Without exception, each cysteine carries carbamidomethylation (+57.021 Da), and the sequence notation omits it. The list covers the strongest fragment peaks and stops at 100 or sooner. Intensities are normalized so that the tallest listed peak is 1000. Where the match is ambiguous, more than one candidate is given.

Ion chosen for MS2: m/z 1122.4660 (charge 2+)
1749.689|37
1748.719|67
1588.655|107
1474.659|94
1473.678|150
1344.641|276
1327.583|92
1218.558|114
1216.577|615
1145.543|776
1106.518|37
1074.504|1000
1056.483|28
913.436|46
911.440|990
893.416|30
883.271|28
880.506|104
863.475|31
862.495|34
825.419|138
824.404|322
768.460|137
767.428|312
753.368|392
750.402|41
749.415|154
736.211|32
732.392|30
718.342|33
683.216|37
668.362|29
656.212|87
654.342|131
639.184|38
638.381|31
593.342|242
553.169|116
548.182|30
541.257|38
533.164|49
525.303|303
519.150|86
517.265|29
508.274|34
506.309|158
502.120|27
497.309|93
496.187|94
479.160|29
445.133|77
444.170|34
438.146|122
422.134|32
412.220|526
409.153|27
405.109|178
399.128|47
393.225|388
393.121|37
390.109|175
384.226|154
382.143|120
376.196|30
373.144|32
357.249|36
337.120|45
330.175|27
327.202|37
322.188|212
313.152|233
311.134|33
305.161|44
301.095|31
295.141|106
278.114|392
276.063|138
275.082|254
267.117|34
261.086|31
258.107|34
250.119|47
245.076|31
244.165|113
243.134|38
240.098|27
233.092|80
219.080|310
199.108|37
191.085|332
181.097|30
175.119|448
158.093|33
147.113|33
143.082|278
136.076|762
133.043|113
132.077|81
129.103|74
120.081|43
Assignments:
y1: 175.119
y2: 322.188
y3: 393.225
y4: 506.309
y5: 593.342
y6: 753.368
y7: 824.404
y8: 911.440
y9: 1074.504
y10: 1145.543
y11: 1216.577
y12: 1344.641
y13: 1473.678
b2: 219.080
b3: 382.143
b4: 496.187
b5: 656.212
y1-NH3: 158.093
y2-NH3: 305.161
y3-NH3: 376.196
b4-NH3: 479.160
b5-NH3: 639.184
a2: 191.085
internal AA: 143.082
internal EQ-H2O: 240.098
internal DE: 245.076
internal YN-CO: 250.119
internal EQ: 258.107
internal NC: 275.082
internal CD: 276.063
internal YN: 278.114
internal NCD: 390.109
internal CDE: 405.109
internal MYN: 409.153
internal YNC: 438.146
internal DEQA: 444.170
internal NCDE: 519.150
internal CDEQ: 533.164
internal YNCD: 553.169
F immonium: 120.081
C(cam) immonium: 133.043
Y immonium: 136.076
Best match: SMYNCDEQAAYSACSLAFR [99%]
PTMs: only the fixed ones; Molecular formula: C93H138N26O33S3; Monoisotopic mass: 2242.9082 Da; Precursor mass error: +4.1 ppm; Intensity explained: 69%; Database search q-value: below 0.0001; Protein: Alpha-1,4 glucan phosphorylase (NCU07027, Q7S9A9); Location: 95-113; Neutral mass: 2242.917 Da; Stretches of unproven order: S1-M2

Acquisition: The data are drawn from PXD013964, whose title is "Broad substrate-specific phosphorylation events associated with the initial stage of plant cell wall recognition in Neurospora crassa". Sampled organism(s): Neurospora crassa. Sample conditions: strain: FGSC 2489; genotype: wild type; medium: Vogel's salts, pre-grown on 2% sucrose; treatment: D-galacturonic acid + L-rhamnose; dose: 1 mM each; time: 2 minute. Enzyme: trypsin. Run on Q Exactive.